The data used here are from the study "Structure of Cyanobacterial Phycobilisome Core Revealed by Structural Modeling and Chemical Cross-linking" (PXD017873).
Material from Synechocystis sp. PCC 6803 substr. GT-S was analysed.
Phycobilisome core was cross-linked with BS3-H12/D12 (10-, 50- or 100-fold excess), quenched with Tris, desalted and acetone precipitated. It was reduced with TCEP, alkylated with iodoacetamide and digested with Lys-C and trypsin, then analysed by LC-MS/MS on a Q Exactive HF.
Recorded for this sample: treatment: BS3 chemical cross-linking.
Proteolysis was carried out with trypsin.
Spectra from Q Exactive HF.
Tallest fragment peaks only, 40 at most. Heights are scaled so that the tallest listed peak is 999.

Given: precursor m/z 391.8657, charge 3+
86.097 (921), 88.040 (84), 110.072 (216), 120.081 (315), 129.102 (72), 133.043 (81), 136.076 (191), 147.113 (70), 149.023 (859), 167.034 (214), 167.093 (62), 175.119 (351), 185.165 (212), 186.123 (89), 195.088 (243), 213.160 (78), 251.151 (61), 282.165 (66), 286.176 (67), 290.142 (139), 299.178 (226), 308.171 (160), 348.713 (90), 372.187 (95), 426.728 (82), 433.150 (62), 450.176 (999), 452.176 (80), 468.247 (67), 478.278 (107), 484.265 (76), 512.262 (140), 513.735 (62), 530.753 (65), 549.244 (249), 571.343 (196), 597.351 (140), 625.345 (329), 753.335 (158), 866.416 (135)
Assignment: IGHLGFVC[Carbamidomethyl]DR
Probability: 99%
Runners-up: none
Modified residues: carbamidomethylation on C8
Molecular formula: C51H80N16O14S
Monoisotopic mass: 1172.5761 Da
Error: -0.7 ppm
Share of listed intensity explained: 62%
Backbone bonds with an ion: 8 of 9
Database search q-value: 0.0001
Protein match: Soluble hydrogenase 42 kD subunit (sll1559, P74281)
Protein positions: 338-347
Protein's organism: Synechocystis sp.
Precursor neutral mass: 1172.575 Da
Peak labels: 175.119 y1, 290.142 y2, 450.176 y3, 549.244 y4, 753.335 y6, 866.416 y7, 530.753 y9++, 308.171 b3, 478.278 b5, 625.345 b6, 433.150 y3-NH3, 597.351 a6, 167.093 internal-GH-CO, 195.088 internal-GH, 251.151 internal-HL, 86.097 Imm-L/I, 88.040 Imm-D, 110.072 Imm-H, 120.081 Imm-F, 133.043 Imm-C(cam)